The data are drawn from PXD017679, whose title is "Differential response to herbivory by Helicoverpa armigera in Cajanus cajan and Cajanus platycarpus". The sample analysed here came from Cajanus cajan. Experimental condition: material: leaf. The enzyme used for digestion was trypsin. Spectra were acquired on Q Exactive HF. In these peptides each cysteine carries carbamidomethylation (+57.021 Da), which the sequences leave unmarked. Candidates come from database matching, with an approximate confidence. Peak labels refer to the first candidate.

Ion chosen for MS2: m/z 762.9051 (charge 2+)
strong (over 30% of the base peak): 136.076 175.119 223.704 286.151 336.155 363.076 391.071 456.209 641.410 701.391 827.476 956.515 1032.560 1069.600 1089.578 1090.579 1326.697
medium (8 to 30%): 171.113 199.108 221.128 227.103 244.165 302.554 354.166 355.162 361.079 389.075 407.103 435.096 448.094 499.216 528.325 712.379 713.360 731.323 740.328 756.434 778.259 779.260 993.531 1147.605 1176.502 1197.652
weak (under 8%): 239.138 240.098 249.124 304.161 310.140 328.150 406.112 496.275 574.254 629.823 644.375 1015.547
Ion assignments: y_2 +PK = 244.165, y_4 +QR = 528.325, y_5 +I = 641.410, y_6 +D = 756.434, y_7 +A = 827.476, y_8 +E = 956.515, y_9 +I = 1069.600, y_10 +Q = 1197.652, y_11 +E = 1326.697, y_12(2+) +P = 712.379, b_2 +TP = 199.108, b_3 +E = 328.150, b_4 +Q = 456.209, b_3-H2O = 310.140, a_2 = 171.113, PEQ internal = 355.162
Sequence: TPEQIEADIQRPK [99%]
Modifications: none
Formula: C65H109N19O23
Calculated monoisotopic mass: 1523.7944 Da
Bonds covered: 10 of 12
Protein: ATP-dependent Clp protease proteolytic subunit (KK1_026662, A0A151S9M7)
Position in protein: 253-265
Organism: Cajanus cajan
Observed mass: 1523.796 Da
Order not shown by the fragments: Q10-R11, P12-K13